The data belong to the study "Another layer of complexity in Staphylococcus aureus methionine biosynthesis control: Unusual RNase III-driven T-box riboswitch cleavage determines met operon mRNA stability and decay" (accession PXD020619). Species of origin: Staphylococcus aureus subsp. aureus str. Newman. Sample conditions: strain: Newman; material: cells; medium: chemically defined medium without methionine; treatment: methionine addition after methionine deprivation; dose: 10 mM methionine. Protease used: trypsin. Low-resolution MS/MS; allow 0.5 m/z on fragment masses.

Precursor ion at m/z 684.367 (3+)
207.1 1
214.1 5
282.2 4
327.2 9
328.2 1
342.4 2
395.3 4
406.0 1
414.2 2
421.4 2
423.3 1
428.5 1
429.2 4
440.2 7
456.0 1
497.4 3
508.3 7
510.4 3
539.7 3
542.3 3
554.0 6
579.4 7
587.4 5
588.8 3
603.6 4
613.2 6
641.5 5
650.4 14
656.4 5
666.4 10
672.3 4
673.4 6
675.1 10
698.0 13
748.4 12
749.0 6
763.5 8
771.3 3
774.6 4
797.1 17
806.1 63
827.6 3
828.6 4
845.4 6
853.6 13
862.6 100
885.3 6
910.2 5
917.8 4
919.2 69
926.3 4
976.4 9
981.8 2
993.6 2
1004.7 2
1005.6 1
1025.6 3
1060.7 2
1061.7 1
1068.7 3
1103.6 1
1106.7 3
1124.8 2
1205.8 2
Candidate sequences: unknown